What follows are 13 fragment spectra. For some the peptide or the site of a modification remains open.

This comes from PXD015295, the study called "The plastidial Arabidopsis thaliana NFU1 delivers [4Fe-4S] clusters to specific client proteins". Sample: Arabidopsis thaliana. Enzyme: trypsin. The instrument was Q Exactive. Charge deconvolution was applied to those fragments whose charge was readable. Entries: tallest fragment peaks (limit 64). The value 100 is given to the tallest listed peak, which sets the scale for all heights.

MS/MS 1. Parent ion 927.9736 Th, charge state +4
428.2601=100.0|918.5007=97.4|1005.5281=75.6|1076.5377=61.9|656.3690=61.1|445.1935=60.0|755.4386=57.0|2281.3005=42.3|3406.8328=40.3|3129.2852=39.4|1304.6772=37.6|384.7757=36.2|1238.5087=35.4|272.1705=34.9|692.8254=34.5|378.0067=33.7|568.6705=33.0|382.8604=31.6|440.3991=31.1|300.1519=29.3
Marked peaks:
y2 272.1705
y4 428.2601
y6 656.3690
y7 755.4386
y8 918.5007
y9 1005.5281
b4 445.1935
ID: SDIELYLGNAGTAM(ox)RPLTAAVTAAGGNASYVLDGVPR as its M+1 isotope
Reliability: 85%
Other possibilities: none of these (15%)
Precursor neutral mass: 3707.865 Da (M+1 peak)

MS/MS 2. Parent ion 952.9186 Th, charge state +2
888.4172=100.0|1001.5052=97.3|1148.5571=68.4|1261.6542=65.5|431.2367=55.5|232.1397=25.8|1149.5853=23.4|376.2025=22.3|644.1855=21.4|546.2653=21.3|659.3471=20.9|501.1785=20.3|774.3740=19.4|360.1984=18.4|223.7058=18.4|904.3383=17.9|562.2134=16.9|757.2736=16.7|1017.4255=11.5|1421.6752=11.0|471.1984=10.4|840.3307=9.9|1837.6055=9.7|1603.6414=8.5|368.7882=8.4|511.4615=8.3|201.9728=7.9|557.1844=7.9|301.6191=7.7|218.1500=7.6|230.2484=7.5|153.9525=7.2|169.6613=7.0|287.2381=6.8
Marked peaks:
y2 232.1397
y4 360.1984
y5 431.2367
y6 546.2653
y7 659.3471
y8 774.3740
y9 888.4172
y10 1001.5052
y11 1148.5571
y12 1261.6542
y13 1421.6752
b5 644.1855
b6 757.2736
b7 904.3383
b8 1017.4255
ID: GKM(ox)C(triox)C(cam)LFINDLDAGAGR
Reliability: 75%
Other possibilities: none of these (25%)
Precursor neutral mass: 1903.823 Da

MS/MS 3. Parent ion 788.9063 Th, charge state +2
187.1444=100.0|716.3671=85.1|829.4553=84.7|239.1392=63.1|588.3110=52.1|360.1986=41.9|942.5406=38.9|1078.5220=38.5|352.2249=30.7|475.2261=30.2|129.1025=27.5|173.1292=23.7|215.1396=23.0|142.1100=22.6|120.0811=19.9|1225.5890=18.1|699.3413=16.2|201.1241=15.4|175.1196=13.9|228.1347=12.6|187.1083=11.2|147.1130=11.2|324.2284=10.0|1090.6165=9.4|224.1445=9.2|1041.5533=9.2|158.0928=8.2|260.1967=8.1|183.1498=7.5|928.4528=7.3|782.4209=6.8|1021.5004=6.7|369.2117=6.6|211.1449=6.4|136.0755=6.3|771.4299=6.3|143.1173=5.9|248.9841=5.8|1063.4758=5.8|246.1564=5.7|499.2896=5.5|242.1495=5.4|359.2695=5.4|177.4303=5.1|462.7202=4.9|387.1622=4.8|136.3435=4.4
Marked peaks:
y1 147.1130
y2 260.1967
y3 359.2695
y9 1021.5004
y10 1078.5220
y11 1225.5890
b2 239.1392
b3 352.2249
b4 499.2896
y1-H2O 129.1025
a2 211.1449
a3 324.2284
imm(F) 120.0811
ID: (fo)-LPLFGC(cam)TDSAQVLK
Reliability: 85%
Other possibilities: none of these (15%)
Precursor neutral mass: 1575.798 Da

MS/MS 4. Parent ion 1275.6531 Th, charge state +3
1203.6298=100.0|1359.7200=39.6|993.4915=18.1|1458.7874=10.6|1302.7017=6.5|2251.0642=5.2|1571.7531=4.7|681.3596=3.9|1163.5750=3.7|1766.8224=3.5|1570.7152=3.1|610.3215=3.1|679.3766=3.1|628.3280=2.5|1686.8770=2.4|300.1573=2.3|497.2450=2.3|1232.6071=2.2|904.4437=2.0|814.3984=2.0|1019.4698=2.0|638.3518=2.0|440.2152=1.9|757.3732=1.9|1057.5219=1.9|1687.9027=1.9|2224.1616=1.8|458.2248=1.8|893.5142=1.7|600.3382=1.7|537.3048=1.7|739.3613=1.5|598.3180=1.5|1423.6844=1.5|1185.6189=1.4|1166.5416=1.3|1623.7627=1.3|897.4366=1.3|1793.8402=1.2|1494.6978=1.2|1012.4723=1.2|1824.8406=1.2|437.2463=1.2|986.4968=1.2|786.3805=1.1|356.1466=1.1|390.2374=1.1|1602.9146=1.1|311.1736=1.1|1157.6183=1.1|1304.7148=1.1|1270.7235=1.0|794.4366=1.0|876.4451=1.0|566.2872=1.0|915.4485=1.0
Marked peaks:
y4 390.2374
y5 537.3048
y6 638.3518
y9 993.4915
y9++ 497.2450
y11 1203.6298
y12 1302.7017
y13 1359.7200
y14 1458.7874
b5 458.2248
b7 628.3280
b8 757.3732
b9 904.4437
b10 1019.4698
b11 1166.5416
b13 1423.6844
b14 1570.7152
b16 1766.8224
b22 2251.0642
y11-H2O 1185.6189
b4-H2O 311.1736
b5-H2O 440.2152
b7-H2O 610.3215
b8-H2O 739.3613
a7 600.3382
a9 876.4451
int LEG 300.1573
int PEE 356.1466
int PLPEE 566.2872
ID: AGSLEGLEFDFKEM(ox)PVGGAALDLVGVPLPEETFTAAK as its M+3 isotope
Reliability: 99%
Other possibilities: n/a
Precursor neutral mass: 3823.937 Da (M+3 peak)

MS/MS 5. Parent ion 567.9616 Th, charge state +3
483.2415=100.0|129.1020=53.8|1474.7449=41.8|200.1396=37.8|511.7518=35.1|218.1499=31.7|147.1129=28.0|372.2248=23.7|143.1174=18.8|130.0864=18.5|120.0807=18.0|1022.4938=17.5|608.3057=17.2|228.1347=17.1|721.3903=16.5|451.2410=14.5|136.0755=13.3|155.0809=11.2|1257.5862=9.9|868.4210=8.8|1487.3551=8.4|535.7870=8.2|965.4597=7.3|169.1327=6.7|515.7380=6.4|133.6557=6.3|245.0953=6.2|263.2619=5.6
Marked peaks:
y1 147.1129
y2 218.1499
y5 608.3057
y6 721.3903
y7 868.4210
y8++ 483.2415
y9 1022.4938
y9++ 511.7518
y1-H2O 129.1020
y1-NH3 130.0864
y2-H2O 200.1396
y8-CH4SO++ 451.2410
int GP 155.0809
int LN 228.1347
int PM(ox) 245.0953
imm(F) 120.0807
ID: QHNGKIGPM(ox)LNEFAK as its M+2 isotope
Reliability: 98%
Other possibilities: n/a
Precursor neutral mass: 1700.863 Da (M+2 peak)

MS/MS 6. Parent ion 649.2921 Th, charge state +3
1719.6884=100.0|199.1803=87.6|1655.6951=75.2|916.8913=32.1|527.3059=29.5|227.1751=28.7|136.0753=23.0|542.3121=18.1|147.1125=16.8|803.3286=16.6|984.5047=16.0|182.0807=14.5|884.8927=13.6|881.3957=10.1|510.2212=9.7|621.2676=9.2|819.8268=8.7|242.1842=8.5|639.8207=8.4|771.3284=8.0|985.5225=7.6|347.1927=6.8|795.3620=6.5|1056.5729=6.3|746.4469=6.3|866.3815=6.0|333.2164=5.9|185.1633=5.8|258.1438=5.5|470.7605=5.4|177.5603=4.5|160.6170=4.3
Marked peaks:
y1 147.1125
y3 347.1927
y4 510.2212
y12++ 803.3286
y13 1719.6884
y14++ 916.8913
b2 227.1751
y2-H2O 258.1438
y12-CH4SO++ 771.3284
y13-CH4SO 1655.6951
y14-CH4SO++ 884.8927
a2 199.1803
imm(Y) 136.0753
ID: ILNEM(ox)RDQYEQM(diox)AEK
Reliability: 40%
Other possibilities: none of these (60%)
Precursor neutral mass: 1944.854 Da

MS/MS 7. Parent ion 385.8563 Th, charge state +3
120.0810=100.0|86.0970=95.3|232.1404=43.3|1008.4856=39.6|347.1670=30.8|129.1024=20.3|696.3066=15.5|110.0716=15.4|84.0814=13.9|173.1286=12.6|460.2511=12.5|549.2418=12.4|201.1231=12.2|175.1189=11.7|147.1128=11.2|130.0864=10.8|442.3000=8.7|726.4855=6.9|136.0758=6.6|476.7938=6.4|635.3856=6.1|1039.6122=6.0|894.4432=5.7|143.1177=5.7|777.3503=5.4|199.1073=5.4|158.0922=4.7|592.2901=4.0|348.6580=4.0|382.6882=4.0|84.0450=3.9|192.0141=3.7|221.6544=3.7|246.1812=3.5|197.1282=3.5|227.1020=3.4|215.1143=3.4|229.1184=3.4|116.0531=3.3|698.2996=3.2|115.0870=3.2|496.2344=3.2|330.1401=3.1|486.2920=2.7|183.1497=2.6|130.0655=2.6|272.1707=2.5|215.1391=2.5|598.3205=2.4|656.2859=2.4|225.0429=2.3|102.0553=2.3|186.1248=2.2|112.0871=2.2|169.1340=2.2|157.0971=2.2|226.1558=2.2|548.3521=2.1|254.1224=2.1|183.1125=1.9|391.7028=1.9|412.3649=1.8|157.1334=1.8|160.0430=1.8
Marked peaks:
y1 175.1189
y2 232.1404
y3 347.1670
y4 460.2511
y7 894.4432
y8 1008.4856
b5 696.3066
b5++ 348.6580
y1-NH3 158.0922
y2-NH3 215.1143
y3-NH3 330.1401
y8-NH3++ 496.2344
int DL-CO 201.1231
int DL 229.1184
int NRYD 549.2418
imm(L/I) 86.0970
imm(R-NH3) 112.0871
imm(F) 120.0810
imm(Y) 136.0758
ID: FNRYDLN(deam)GR
Reliability: 99%
Other possibilities: n/a
Precursor neutral mass: 1154.547 Da

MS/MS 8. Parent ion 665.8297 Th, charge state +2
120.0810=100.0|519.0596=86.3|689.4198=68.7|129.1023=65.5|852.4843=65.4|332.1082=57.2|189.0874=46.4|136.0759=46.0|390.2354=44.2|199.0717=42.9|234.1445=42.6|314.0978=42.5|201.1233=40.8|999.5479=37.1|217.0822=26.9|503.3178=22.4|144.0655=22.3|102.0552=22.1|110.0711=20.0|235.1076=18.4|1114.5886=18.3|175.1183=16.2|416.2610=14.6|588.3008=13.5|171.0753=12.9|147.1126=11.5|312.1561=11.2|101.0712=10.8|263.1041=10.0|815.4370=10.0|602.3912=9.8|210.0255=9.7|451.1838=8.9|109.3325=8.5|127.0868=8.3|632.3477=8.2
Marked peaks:
y1 147.1126
y2 234.1445
y4 390.2354
y5 503.3178
y6 602.3912
y7 689.4198
y8 852.4843
y9 999.5479
y10 1114.5886
b2 217.0822
b3 332.1082
y1-H2O 129.1023
b2-H2O 199.0717
b3-H2O 314.0978
a2 189.0874
int DF-CO 235.1076
int DF 263.1041
imm(F) 120.0810
imm(Y) 136.0759
ID: DTDFYSVLGVSK
Reliability: 99%
Other possibilities: n/a
Precursor neutral mass: 1329.645 Da
Cleavage: one end was not made by the enzyme

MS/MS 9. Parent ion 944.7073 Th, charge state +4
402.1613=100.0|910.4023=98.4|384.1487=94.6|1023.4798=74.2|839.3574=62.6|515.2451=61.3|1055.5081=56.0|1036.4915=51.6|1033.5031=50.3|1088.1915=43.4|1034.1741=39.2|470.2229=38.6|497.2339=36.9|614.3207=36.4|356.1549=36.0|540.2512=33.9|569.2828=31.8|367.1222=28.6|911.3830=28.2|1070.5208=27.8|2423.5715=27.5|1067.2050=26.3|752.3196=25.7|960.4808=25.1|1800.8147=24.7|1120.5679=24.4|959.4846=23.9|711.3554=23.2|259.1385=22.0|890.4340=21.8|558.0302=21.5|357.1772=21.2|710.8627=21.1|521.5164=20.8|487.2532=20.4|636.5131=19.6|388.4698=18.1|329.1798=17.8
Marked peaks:
y4 540.2512
y6 752.3196
y7 839.3574
y8 910.4023
y9 1023.4798
b5 402.1613
b6 515.2451
b7 614.3207
b5-H2O 384.1487
b6-H2O 497.2339
a6 487.2532
int GADI 357.1772
ID: SAGADIVGSDDLIEQIKGGFM(ox)EFDKLIASPDMM(diox)VK
Reliability: 20%
Other possibilities: SAGADIVGSDDLIEQIKGGFM(ox)EFDKLIASPDM(diox)MVK (20%); none of these (60%)
Precursor neutral mass: 3774.800 Da

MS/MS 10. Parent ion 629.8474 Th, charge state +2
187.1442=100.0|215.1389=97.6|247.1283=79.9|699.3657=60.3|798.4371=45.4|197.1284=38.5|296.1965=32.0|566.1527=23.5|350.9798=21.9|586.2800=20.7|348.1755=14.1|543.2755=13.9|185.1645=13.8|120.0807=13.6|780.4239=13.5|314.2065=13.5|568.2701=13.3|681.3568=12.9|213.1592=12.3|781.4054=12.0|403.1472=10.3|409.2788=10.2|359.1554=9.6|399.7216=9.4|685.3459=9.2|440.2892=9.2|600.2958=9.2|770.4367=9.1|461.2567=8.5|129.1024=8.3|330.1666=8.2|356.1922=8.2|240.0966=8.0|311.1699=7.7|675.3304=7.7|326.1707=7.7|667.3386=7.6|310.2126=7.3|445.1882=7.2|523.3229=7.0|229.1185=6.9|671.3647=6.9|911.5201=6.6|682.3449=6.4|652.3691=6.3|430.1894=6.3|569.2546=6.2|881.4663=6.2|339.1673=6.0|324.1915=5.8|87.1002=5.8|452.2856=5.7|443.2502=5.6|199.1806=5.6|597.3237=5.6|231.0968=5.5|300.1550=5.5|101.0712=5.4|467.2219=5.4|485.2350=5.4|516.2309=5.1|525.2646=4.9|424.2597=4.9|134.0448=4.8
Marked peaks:
y1 134.0448
y2 247.1283
y3 348.1755
y4 461.2567
b2 215.1389
b5 543.2755
b6 600.2958
b7 699.3657
b8 798.4371
b9 911.5201
y2-H2O 229.1185
y3-H2O 330.1666
y4-H2O 443.2502
b2-H2O 197.1284
b3-H2O 326.1707
b5-H2O 525.2646
b7-H2O 681.3568
b7-NH3 682.3449
b8-H2O 780.4239
b8-NH3 781.4054
a2 187.1442
a8 770.4367
int VL-CO 185.1645
int VL 213.1592
int TE 231.0968
int VLT-H2O 296.1965
int VLT 314.2065
int QAGV 356.1922
int TEQ 359.1554
int TEQA 430.1894
imm(Q) 101.0712
ID: ITEQAGVVLTLD
Reliability: 99%
Other possibilities: n/a
Precursor neutral mass: 1257.680 Da
Cleavage: one end was not made by the enzyme

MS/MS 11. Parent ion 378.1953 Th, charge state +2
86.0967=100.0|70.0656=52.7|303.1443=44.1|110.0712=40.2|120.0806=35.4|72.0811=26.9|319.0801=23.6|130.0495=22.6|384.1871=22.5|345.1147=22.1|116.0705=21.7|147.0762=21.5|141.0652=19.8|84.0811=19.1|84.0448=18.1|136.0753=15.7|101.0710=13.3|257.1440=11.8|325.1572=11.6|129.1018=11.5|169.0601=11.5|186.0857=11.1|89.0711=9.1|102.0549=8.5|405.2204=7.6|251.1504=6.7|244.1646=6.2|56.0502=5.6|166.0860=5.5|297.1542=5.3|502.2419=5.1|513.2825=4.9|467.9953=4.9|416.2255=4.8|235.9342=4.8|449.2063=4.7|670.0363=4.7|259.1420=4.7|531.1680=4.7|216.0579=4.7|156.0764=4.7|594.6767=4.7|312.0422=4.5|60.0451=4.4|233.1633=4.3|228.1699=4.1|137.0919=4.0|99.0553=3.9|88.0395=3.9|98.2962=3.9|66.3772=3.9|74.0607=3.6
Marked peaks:
y1 166.0860
y2 303.1443
y3 416.2255
y4 513.2825
y4++ 257.1440
b2 186.0857
b2-NH3 169.0601
int LH 251.1504
int GPLH 405.2204
imm(P) 70.0656
imm(L/I) 86.0967
imm(H) 110.0712
imm(F) 120.0806
ID: ANGPLHF
Reliability: 95%
Other possibilities: n/a
Precursor neutral mass: 754.376 Da
Cleavage: one end was not made by the enzyme

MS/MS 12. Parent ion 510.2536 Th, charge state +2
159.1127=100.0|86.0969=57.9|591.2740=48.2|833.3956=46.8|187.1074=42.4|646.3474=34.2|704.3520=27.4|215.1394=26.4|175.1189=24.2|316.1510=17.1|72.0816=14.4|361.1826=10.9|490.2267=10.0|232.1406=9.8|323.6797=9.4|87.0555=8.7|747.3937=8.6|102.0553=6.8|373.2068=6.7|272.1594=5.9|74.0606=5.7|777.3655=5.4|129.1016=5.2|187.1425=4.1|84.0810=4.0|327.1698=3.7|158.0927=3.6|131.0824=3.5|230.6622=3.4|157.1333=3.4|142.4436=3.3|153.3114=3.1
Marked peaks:
y1 175.1189
y3 361.1826
y4 490.2267
y5 591.2740
y6 704.3520
y7 833.3956
b2 187.1074
b3 316.1510
y1-NH3 158.0927
a2 159.1127
int IT-CO 187.1425
int IT 215.1394
imm(V) 72.0816
imm(T) 74.0606
imm(L/I) 86.0969
imm(E) 102.0553
ID: SVEITEADR
Reliability: 99%
Other possibilities: n/a
Precursor neutral mass: 1018.493 Da
Cleavage: one end was not made by the enzyme

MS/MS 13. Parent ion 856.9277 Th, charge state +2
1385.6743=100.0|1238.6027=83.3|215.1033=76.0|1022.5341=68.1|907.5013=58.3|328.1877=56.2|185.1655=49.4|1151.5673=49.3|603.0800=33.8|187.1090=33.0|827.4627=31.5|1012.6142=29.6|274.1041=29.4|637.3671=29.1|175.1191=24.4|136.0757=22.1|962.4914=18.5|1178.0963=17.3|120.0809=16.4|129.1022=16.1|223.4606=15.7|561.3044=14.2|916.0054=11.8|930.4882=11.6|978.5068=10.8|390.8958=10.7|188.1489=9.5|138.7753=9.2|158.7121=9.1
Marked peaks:
y1 175.1191
y5 637.3671
y8 907.5013
y9 1022.5341
y10 1151.5673
y11 1238.6027
y12 1385.6743
b2 215.1033
b3 328.1877
a2 187.1090
imm(F) 120.0809
imm(Y) 136.0757
ID: DVIFSEN(deam)GNVTVVYR
Reliability: 99%
Other possibilities: n/a
Precursor neutral mass: 1711.841 Da